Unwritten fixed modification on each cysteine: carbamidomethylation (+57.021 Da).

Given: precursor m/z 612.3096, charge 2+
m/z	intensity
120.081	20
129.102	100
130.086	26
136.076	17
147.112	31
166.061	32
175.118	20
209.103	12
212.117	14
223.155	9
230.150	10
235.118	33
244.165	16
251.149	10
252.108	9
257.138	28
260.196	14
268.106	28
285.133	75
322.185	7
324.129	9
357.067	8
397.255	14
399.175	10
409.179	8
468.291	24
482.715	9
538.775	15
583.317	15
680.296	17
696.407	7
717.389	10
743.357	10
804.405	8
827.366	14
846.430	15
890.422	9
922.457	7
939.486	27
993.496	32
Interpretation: FHNELN(deam)AHIK - near certain, 99%
Modifications: deamidation on N6
Molecular formula: C55H82N16O16
Matched intensity: 63%
Source protein: Nucleoprotein TPR (Tpr, F6ZDS4)
Protein's organism: Mus musculus
Stretches of unproven order: none
Fragment assignments: imm(F) 120.081; y1-H2O 129.102; y1-NH3 130.086; y1 147.112; internal AH 209.103; internal HI-CO 223.155; internal HI 251.149; internal HN 252.108; a2 257.138; y2 260.196; b2 285.133; internal AHI 322.185; internal N(deam)AH 324.129; y3 397.255; b3 399.175; y4 468.291; b8++ 482.715; y9++ 538.775; y5 583.317; y6 696.407; b7 827.366; y8-NH3 922.457; y8 939.486

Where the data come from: The sample was obtained from Mus musculus. Sample conditions: material: male germ cells; fraction: fraction 1. Protein cleavage by trypsin. Acquisition details: instrument Q Exactive HF, fragmentation HCD.